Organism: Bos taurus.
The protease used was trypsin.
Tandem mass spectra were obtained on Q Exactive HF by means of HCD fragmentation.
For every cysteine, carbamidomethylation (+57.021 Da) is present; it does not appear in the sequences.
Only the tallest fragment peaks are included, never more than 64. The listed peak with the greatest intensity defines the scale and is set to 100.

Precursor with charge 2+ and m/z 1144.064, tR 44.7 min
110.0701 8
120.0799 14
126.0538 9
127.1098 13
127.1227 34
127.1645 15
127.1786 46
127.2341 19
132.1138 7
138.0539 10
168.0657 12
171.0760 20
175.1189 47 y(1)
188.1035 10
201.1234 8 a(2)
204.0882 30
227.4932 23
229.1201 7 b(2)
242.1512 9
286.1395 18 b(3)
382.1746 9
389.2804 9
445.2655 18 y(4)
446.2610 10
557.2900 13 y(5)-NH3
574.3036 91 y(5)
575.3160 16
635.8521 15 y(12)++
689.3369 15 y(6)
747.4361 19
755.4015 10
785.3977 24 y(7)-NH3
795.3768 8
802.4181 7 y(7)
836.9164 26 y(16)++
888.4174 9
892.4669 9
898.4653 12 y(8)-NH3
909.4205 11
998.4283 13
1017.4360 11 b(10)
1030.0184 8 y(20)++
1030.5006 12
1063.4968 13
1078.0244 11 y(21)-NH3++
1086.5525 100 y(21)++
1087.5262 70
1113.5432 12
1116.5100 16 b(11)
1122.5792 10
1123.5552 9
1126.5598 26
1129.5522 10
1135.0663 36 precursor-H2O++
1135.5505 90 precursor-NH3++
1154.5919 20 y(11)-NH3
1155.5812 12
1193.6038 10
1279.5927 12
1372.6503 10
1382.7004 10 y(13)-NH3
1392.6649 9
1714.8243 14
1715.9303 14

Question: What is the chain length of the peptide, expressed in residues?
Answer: The peptide is 22 residues long.

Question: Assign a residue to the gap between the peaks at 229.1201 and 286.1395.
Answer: A residue mass of 57.0215, that of glycine (G), matches the observed gap of 57.0194.

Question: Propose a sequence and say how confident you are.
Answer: DLGLSESGEEVNAAILDEGGRR
Confidence: 99%